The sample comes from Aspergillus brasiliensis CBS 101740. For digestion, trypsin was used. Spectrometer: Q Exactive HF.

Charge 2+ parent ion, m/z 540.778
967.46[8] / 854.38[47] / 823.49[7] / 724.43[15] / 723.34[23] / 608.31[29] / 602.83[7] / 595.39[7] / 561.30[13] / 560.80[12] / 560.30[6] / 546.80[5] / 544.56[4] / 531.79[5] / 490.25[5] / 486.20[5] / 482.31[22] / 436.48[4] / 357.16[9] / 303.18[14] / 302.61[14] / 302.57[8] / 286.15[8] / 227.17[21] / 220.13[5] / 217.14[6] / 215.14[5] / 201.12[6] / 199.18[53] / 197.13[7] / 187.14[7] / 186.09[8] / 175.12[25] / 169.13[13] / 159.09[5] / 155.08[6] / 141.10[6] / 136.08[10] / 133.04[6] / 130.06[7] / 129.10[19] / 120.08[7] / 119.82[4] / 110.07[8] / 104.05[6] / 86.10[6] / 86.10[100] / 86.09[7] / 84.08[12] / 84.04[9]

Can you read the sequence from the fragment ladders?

Since the precursor at m/z 540.778 has charge 2+, its neutral mass is 1079.541 Da.

y ladder, read from the C-terminal end, beginning with water plus a proton (19.018):
y1 175.12: +156.10 = R
y2 303.18: +128.06 = Q
y? 608.31: +305.13 = a stretch of undetermined residues
y? 723.34: +115.03 = D
y? 854.38: +131.04 = M
y? 967.46: +113.08 = L/I
From: last y ion; to: whole peptide (MH+); difference: 113.09 = L/I

Combined: LLMD<305.13>QR. These steps give only the mass of each gap. L = Leu or Ile.

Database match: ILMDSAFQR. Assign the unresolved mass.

305.13 = SAF (calculated 305.138)
The peptide's calculated mass is 1079.543 Da.

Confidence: 99%
Fragment annotation:
84.04 imm. Q-NH3
86.10 imm. L/I
104.05 imm. M
120.08 imm. F
175.12 y1
199.18 a2
227.17 b2
286.15 y2-NH3
303.18 y2
608.31 y5
723.34 y6
854.38 y7
967.46 y8